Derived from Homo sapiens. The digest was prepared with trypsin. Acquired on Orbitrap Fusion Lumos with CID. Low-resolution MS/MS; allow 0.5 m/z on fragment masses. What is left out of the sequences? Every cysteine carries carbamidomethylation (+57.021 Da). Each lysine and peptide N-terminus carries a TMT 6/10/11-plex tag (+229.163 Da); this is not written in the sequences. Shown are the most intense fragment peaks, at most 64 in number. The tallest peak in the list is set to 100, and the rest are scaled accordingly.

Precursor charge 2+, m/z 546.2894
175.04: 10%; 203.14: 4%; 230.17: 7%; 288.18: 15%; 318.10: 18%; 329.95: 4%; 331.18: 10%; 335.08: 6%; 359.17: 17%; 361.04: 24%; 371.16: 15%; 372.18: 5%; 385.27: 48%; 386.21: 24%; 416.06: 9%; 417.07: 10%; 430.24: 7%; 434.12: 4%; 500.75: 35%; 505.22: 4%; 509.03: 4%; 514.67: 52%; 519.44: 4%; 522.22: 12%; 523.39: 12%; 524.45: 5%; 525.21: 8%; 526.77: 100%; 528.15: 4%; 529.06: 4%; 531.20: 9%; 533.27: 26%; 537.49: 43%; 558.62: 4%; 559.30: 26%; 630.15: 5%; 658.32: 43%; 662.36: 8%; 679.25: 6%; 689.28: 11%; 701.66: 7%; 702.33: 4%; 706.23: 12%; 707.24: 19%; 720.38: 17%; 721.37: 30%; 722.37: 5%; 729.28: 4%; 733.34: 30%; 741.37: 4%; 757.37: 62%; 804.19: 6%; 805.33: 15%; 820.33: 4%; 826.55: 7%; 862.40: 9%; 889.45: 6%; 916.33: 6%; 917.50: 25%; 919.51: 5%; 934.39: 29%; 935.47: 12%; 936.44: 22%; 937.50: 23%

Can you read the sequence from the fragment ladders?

The precursor ion at m/z 546.2894 carries charge 2+, so its neutral mass is 1090.564 Da.

The y ladder begins at 19.018 (water plus a proton) and is read from the C-terminus:
y1 175.04: +156.02 = R
y2 335.08: +160.04 = C(+57.02)
y3 434.12: +99.04 = V
y4 533.27: +99.15 = V
y5 662.36: +129.09 = E
y6 733.34: +70.98 = A
How far from the last y ion to MH+? 358.23 = E with the terminal +229.16

b ladder, read from the N-terminal end, beginning with a proton (1.007):
b1 359.17: +358.16 = E with the terminal +229.16
b2 430.24: +71.07 = A
b3 559.30: +129.06 = E
b4 658.32: +99.02 = V
b5 757.37: +99.05 = V
b6 917.50: +160.13 = C(+57.02)
MH+ minus water minus the last b ion: 156.06 = R

matched_peptide = EAEVVCR; calculated_mass = 1090.564 Da.

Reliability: 99%
Ion assignments:
- 175.04: y(1)
- 318.10: y(2)-NH3
- 331.18: a(1)
- 335.08: y(2)
- 359.17: b(1)
- 417.07: y(3)-NH3
- 430.24: b(2)
- 434.12: y(3)
- 531.20: a(3)
- 533.27: y(4)
- 537.49: p-H2O++
- 559.30: b(3)
- 658.32: b(4)
- 662.36: y(5)
- 733.34: y(6)
- 757.37: b(5)
- 889.45: a(6)
- 917.50: b(6)